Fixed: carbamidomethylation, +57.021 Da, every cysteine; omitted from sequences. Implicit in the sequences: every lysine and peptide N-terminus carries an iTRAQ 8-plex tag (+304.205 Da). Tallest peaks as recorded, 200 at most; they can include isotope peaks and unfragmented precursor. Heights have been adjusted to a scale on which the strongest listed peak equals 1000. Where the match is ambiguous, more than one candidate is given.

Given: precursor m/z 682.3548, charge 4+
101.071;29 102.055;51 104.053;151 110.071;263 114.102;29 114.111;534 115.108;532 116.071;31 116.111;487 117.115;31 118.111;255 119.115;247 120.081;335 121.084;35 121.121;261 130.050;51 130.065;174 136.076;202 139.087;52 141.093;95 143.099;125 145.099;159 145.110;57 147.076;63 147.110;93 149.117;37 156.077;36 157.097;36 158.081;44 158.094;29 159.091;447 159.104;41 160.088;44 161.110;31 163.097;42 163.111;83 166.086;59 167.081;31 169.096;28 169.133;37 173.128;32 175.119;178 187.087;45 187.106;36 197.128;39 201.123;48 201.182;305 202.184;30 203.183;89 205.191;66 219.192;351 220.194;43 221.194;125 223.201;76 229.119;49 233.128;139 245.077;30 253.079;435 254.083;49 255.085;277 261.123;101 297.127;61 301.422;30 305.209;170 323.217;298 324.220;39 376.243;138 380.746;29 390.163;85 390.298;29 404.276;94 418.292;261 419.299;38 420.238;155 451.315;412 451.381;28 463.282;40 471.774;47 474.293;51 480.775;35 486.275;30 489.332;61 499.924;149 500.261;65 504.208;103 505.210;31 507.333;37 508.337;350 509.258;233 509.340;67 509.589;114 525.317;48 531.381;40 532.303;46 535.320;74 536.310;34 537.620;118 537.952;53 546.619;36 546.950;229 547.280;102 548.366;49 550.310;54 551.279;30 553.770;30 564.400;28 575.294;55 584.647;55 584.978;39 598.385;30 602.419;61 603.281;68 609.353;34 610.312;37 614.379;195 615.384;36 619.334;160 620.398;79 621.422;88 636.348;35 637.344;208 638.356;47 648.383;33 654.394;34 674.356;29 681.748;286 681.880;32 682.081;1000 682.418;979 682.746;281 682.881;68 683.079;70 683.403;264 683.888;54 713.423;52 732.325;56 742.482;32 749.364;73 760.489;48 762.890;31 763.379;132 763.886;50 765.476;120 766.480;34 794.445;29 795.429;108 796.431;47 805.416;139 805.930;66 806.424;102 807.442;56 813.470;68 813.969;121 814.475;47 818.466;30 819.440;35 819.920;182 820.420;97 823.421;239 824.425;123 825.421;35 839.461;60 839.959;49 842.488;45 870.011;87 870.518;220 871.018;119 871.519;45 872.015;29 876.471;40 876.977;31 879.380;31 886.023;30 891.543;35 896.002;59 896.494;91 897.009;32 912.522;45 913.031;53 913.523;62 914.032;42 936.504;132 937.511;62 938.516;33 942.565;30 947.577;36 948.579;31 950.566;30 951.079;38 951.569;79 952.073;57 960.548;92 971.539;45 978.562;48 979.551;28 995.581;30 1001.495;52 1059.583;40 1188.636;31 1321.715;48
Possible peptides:
#1 ASSSWIPYENVEFM(ox)GSLGK (99%)
Formula: C109[13C]14H188N28[15N]2O37S | Mass error: +0.7 ppm | Intensity explained: 30% | Bonds covered: 13 of 18 | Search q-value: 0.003 | Observed mass: 2725.390 Da
Assigned peaks:
| m/z | ion |
|---|---|
| 451.315 | y1 |
| 508.337 | y2 |
| 621.422 | y3 |
| 765.476 | y5 |
| 912.522 | y6 |
| 1059.583 | y7 |
| 1188.636 | y8 |
| 376.243 | b1 |
| 463.282 | b2 |
| 550.310 | b3 |
| 637.344 | b4 |
| 823.421 | b5 |
| 936.504 | b6 |
| 995.581 | y7-64 |
| 532.303 | b3-18 |
| 619.334 | b4-18 |
| 805.416 | b5-18 |
| 609.353 | a4 |
| 795.429 | a5 |
| 390.163 | int(PYE) |
| 504.208 | int(PYEN) |
| 102.055 | imm E |
| 104.053 | imm M |
| 136.076 | imm Y |
| 159.091 | imm W |
| 114.102 | reporter |
| 114.111 | reporter |
| 115.108 | reporter |
| 116.111 | reporter |
| 117.115 | reporter |
| 118.111 | reporter |
| 119.115 | reporter |
| 121.121 | reporter |
| 505.210 | int(PYEN) isotope |
| 509.340 | y2 isotope |
| 766.480 | y5 isotope |
| 796.431 | a5 isotope |
| 806.424 | b5-18 isotope |
| 824.425 | b5 isotope |
| 937.511 | b6 isotope |
| 938.516 | b6 2nd isotope |

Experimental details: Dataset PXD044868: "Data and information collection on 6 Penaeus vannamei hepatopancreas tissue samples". The sample was sourced from Penaeus vannamei. Conditions of this sample: material: hepatopancreas; treatment: white spot syndrome virus infection; time: 12 h post infection. Digested with trypsin. Acquisition was done on Q Exactive HF.